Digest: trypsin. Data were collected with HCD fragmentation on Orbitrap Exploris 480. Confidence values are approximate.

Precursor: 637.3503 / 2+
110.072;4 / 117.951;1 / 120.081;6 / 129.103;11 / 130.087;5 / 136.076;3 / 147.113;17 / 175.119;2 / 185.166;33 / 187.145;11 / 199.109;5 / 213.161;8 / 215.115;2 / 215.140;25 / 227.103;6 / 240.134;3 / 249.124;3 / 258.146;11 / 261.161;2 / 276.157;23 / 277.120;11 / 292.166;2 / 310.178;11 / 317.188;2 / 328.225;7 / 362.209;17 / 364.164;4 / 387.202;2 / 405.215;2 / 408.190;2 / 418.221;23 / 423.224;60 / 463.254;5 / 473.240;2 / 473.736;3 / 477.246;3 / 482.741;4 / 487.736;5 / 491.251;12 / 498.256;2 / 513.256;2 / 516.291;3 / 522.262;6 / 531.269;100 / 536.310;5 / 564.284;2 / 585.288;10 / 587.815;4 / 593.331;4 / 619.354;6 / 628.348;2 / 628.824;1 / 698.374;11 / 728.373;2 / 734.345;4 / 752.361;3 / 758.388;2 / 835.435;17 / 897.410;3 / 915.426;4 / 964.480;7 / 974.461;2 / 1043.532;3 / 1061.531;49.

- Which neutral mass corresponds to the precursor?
  Neutral mass = 2 × (m/z − 1.00728) = 1272.686 Da.

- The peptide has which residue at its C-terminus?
  K, that is, lysine.

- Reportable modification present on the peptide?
  The answer is no.

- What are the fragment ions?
  110.072 immonium H | 129.103 y1-18 | 130.087 y1-17 | 136.076 immonium Y | 147.113 y1 | 185.166 a2 | 199.109 int. PE-28 | 213.161 b2 | 227.103 int. PE | 292.166 y2-18 | 310.178 y2 | 364.164 int. PEH | 418.221 y7^2 | 473.736 y8-18^2 | 477.246 int. IPEH | 482.741 y8^2 | 498.256 y4 | 522.262 y9-18^2 | 531.269 y9^2 | 564.284 int. PEHLS | 585.288 y5 | 587.815 y10^2 | 698.374 y6 | 835.435 y7 | 964.480 y8 | 1061.531 y9

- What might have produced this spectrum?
  - VIPEHLSSTYK 99%

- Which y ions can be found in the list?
  y1, y2, y4, y5, y6, y7, y8, y9 and y10.

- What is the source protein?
  HIT family protein (DVU_1652, Q72BI4, Nitratidesulfovibrio vulgaris), residues 149 to 159.

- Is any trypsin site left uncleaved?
  None.

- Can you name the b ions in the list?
  b2.